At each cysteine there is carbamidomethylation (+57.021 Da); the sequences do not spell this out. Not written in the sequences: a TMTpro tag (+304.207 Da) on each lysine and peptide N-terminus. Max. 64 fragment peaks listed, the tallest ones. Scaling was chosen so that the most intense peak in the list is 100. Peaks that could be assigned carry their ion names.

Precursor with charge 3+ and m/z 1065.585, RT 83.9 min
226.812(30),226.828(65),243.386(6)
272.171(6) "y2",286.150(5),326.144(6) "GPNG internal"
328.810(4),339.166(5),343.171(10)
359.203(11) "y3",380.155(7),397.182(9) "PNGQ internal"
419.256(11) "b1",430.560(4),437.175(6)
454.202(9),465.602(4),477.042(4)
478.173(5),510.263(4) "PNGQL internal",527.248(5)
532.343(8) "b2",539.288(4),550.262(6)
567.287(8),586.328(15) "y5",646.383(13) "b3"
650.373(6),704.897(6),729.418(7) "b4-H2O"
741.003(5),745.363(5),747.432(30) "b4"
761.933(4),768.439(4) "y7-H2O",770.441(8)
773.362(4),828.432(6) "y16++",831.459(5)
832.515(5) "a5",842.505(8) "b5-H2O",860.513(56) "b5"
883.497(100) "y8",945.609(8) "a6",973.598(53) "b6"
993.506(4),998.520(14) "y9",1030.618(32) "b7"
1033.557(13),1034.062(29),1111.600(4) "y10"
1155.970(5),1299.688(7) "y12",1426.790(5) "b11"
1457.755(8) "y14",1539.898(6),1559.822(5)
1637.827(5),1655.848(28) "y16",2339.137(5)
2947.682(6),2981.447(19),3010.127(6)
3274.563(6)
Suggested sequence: NINTLLGPNGQLPTGTSTIDPSINLSPR (99%)
PTMs: only the fixed ones; Molecular formula: C132[13C]7H233N37[15N]2O46; Matched intensity: 57%; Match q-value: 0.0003; From protein: Uncharacterized protein (Bd3345, Q6MI31); Residues: 351-378; Taxon: Bdellovibrio bacteriovorus; Order not shown by the fragments: P8-Q11, P13-T14, G15-T16, S17-T18, P21-I23, N24-L25, P27-R28

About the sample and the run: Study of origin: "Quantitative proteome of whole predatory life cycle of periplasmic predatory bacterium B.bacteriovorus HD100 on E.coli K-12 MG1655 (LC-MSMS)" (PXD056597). This one is from Bdellovibrio bacteriovorus HD100. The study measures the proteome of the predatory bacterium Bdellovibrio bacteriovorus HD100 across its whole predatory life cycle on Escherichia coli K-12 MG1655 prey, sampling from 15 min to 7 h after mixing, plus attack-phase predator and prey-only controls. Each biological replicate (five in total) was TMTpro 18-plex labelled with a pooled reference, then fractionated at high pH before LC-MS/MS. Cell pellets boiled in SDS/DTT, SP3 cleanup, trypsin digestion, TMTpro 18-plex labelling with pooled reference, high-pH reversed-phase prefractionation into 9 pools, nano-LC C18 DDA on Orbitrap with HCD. Sample conditions: strain: HD100 and K-12 MG1655; material: cell pellet; genotype: wild type; medium: Ca/HEPES buffer. Protease: trypsin. Spectra were acquired on Orbitrap Fusion Lumos.